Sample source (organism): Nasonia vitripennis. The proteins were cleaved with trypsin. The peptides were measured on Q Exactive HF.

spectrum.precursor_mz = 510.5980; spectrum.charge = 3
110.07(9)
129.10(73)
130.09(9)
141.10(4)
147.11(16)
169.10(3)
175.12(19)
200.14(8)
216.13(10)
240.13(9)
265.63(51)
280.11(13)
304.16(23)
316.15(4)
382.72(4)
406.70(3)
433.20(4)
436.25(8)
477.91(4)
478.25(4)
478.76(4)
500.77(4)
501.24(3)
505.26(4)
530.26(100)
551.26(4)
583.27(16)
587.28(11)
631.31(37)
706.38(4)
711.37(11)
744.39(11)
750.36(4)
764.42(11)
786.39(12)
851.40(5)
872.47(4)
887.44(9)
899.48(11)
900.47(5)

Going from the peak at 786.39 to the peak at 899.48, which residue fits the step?
The residue matching the gap of 113.09 is leucine or isoleucine (L/I), residue mass 113.08.

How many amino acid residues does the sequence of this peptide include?
Number of residues: 13.

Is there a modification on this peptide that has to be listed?
Negative.

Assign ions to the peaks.
530.26: y4
265.63: y4++
631.31: y5
304.16: y2
175.12: y1
786.39: b7
899.48: b8
744.39: y6
200.14: b2
500.77: b9++
433.20: y3
316.15: y5++

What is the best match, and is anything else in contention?
AKEKEEALTPEER
Confidence: 0.99
Other candidates: none close